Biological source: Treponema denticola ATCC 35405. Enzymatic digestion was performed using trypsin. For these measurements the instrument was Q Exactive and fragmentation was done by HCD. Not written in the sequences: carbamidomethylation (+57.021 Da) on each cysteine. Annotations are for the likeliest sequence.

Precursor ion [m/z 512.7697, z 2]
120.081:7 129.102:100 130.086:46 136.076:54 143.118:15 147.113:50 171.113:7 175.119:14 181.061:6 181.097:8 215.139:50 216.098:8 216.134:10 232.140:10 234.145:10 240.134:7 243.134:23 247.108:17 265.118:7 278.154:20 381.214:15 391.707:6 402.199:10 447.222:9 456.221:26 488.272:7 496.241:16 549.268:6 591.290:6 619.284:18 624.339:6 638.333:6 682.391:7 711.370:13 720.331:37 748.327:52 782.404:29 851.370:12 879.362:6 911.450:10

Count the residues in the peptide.
The peptide has 9 residues.

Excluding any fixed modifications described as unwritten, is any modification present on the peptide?
Modifications to report: none.

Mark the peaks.
120.081  imm(F)
129.102  y1-H2O
130.086  y1-NH3
147.113  y1
215.139  a2
216.134  y2-H2O
234.145  y2
243.134  b2
381.214  y3
391.707  y7++
402.199  int. ASKD
447.222  y8-H2O++
496.241  y4
624.339  y5
711.370  y6
782.404  y7
911.450  y8

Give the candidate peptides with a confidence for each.
1) LEASKDFSK - 99%

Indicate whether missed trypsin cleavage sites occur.
No cut occurred after K5, so the count is 1.

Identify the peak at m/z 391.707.
Ion y7++ is the peak at m/z 391.707: the last 7 residues (ASKDFSK), charge 2+.

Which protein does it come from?
Phosphoribosylamine--glycine ligase (purD, Q73N88), residues 105 to 113.

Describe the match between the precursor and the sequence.
The calculated m/z is 512.7691, so the error is +1.1 ppm.